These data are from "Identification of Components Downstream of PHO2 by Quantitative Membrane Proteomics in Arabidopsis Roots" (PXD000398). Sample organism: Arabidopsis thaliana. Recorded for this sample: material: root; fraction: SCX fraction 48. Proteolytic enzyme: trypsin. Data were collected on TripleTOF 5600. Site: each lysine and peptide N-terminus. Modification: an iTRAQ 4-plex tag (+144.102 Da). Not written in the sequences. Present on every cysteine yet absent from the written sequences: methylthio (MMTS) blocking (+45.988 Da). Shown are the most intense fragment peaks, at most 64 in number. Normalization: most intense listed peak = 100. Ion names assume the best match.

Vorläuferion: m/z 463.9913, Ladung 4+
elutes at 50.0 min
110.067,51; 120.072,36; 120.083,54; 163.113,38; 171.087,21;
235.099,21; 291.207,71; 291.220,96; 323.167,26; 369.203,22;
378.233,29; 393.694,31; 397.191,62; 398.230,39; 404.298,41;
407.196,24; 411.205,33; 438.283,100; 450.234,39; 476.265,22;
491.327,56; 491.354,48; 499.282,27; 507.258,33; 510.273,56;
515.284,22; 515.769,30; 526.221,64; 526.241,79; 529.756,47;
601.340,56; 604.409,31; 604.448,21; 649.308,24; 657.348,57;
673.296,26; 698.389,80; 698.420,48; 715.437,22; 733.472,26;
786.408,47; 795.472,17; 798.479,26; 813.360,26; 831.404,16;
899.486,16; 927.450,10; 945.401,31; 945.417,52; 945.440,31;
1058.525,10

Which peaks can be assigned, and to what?
438.28 (y2), 291.22 (y1), 698.39 (y4), 526.24 (b3), 601.34 (y3), 120.08 (Imm-F), 945.42 (b7), 529.76 (b8++), 398.23 (y5++), 411.21 (b2), 673.30 (b4), 813.36 (b6-H2O)

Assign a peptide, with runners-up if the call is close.
* EHDFASNLPPYFK (99%)

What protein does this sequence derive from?
Terpenoid synthase 8 (TPS08, O65435), residues 303 to 315.

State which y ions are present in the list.
y1, y2, y3, y4 and y5.

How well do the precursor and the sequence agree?
Using the theoretical m/z of 463.9923, one obtains an error of -2.1 ppm.